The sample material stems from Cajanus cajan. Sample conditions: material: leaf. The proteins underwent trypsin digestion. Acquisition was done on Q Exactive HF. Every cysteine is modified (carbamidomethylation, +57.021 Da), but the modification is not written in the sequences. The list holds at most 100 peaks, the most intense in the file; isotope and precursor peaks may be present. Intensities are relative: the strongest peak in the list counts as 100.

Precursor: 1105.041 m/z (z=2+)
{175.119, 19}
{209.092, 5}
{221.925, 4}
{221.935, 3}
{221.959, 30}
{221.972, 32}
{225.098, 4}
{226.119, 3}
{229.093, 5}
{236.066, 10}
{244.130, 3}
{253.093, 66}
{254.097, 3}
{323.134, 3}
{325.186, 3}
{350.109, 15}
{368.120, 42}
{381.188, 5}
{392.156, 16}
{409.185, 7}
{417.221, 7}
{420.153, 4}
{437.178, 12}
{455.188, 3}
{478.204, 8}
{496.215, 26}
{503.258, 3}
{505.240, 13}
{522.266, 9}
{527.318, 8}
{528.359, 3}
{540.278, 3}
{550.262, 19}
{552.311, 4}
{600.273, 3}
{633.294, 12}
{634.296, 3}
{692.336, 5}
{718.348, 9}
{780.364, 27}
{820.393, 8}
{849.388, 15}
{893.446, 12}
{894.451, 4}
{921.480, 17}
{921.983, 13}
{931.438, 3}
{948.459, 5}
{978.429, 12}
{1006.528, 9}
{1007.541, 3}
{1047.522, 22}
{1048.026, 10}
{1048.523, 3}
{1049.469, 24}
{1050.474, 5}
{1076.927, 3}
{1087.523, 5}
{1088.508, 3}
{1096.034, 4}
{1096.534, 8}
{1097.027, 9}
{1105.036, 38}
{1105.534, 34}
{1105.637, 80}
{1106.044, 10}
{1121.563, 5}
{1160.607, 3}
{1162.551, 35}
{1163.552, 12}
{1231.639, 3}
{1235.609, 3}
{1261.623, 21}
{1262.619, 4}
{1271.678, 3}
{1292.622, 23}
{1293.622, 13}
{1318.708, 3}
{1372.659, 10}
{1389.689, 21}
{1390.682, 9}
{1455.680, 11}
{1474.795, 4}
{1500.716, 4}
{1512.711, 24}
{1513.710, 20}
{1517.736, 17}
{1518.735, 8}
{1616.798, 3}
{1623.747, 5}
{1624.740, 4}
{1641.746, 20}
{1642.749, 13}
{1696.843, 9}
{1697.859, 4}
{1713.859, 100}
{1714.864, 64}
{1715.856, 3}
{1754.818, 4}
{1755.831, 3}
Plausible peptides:
1. DHDKPVQQVLAEMTNGGVDR, moderate
2. DHDKPVQQVIAEMTNGGVDR, very weak
Interpreted peaks, assuming the first:
| m/z | ion |
|---|---|
| 175.12 | y1 |
| 503.26 | y5 |
| 718.35 | y7 |
| 849.39 | y8 |
| 978.43 | y9 |
| 1049.47 | y10 |
| 1162.55 | y11 |
| 1261.62 | y12 |
| 1389.69 | y13 |
| 1517.74 | y14 |
| 1616.80 | y15 |
| 1713.86 | y16 |
| 921.48 | y17²⁺ |
| 253.09 | b2 |
| 368.12 | b3 |
| 496.22 | b4 |
| 692.34 | b6 |
| 820.39 | b7 |
| 948.46 | b8 |
| 1047.52 | b9 |
| 1160.61 | b10 |
| 1231.64 | b11 |
| 600.27 | y6-NH3 |
| 1372.66 | y13-NH3 |
| 1500.72 | y14-NH3 |
| 1696.84 | y16-NH3 |
| 350.11 | b3-H2O |
| 478.20 | b4-H2O |
| 225.10 | a2 |
| 1096.03 | precursor-H2O²⁺ |
| 1105.04 | precursor²⁺ |
| 229.09 | internal-NGG |
| 244.13 | internal-DK |
| 325.19 | internal-PVQ |
| 381.19 | internal-HDK |
| 552.31 | internal-PVQQV |
| 254.10 | b2 13C |
| 921.98 | y17²⁺ 13C |
| 1048.52 | b9 13C |
| 1050.47 | y10 13C |
| 1096.53 | precursor-H2O²⁺ 13C |
| 1097.03 | precursor-H2O²⁺ 13C2 |
| 1105.53 | precursor²⁺ 13C |
| 1106.04 | precursor²⁺ 13C2 |
| 1163.55 | y11 13C |
| 1262.62 | y12 13C |
| 1390.68 | y13 13C |
| 1518.74 | y14 13C |
| 1697.86 | y16-NH3 13C |
| 1714.86 | y16 13C |
| 1715.86 | y16 13C2 |